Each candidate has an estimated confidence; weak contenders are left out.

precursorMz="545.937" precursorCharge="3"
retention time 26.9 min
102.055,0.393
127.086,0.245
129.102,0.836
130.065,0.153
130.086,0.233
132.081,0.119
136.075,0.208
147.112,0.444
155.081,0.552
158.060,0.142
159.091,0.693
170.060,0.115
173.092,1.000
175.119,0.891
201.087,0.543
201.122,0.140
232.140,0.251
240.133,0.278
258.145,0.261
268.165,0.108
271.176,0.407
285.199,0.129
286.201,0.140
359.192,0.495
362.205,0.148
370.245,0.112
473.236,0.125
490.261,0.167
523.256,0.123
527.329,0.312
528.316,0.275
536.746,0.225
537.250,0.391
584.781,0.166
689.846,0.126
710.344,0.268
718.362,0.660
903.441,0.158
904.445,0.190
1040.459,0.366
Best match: AEGPLKGSGEGYQNTK
Confidence: 0.99
Formula: C69H110N20O26 | Calculated mass: 1634.7900 Da | Matched intensity: 46% | Bond coverage: 8 of 15 | Order taken from the database: A1-E2, P4-L5, G7-E10, G11-Y12, N14-T15
Interpreted peaks:
imm E: 102.055
y1-H2O: 129.102
y1-NH3: 130.086
imm Y: 136.075
y1: 147.112
a2: 173.092
b2: 201.087
int GPL: 268.165
y3: 362.205
y4-NH3: 473.236
y4: 490.261
y11²⁺: 584.781
y13²⁺: 689.846
y6: 710.344
y14²⁺: 718.362
y10: 1040.459

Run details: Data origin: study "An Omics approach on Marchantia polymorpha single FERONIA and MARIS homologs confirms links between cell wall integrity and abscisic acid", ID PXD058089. The sample analysed here came from Marchantia polymorpha. Sample conditions: run type: fraction series; material: thallus with rhizoids; pooled conditions: Tak-1, Tak-2, Mpfer-1, Mpmri-1; extract: strong cation exchange fractionation; fraction: SCX fraction 7. Digested with trypsin. Mass spectrometer: Q Exactive Plus. Fragmentation method: HCD.